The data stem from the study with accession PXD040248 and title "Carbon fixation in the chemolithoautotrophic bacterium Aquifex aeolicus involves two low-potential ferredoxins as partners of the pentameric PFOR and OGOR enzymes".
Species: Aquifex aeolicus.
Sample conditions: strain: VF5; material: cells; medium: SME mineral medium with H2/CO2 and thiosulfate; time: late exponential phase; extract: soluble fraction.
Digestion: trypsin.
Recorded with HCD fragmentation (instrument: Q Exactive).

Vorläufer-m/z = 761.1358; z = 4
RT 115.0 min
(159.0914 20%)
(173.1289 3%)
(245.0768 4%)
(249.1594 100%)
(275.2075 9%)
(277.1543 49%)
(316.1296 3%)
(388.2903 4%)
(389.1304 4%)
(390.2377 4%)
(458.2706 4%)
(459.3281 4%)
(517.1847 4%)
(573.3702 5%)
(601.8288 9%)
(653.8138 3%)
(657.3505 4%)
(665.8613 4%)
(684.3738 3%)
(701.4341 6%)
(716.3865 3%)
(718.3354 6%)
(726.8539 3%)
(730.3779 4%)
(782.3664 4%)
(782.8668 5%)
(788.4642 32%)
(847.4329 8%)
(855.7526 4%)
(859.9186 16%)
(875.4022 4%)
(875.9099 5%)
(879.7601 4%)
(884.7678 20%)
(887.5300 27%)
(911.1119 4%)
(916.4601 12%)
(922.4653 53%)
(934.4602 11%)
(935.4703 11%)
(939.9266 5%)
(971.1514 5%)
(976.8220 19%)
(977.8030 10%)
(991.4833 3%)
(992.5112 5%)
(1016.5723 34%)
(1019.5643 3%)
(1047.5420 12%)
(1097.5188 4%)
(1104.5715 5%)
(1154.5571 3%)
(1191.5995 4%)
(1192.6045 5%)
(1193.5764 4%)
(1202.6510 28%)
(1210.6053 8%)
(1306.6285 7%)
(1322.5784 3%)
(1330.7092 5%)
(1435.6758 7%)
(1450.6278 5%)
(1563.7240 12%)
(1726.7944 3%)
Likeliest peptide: IYLSTRPEYSIGSDEQWEVSQNALKK [firm]
Modifications: none
Formula: C135H209N35O45
Matched intensity: 75%
Bonds covered: 18 of 25
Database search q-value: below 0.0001
Taxon: Aquifex aeolicus
Stretches of unproven order: T5-R6, P7-S10, G12-D14
Matched peaks: imm(W) (159.0914), internal DE (245.0768), a2 (249.1594), y2 (275.2075), b2 (277.1543), internal WE (316.1296), y3 (388.2903), internal GSDE (389.1304), b3 (390.2377), internal LSTR (458.2706), y4 (459.3281), y5 (573.3702), y10 2+ (601.8288), y11-NH3 2+ (657.3505), y11 2+ (665.8613), y6 (701.4341), y12 2+ (730.3779), y7 (788.4642), y22 3+ (855.7526), y15 2+ (859.9186), y23 3+ (884.7678), y8 (887.5300), y16 2+ (916.4601), y24 3+ (922.4653), y25 3+ (976.8220), y9 (1016.5723), y19-NH3 2+ (1097.5188), y20 2+ (1154.5571), b10-H2O (1192.6045), b10-NH3 (1193.5764), y10 (1202.6510), b10 (1210.6053), y11 (1330.7092)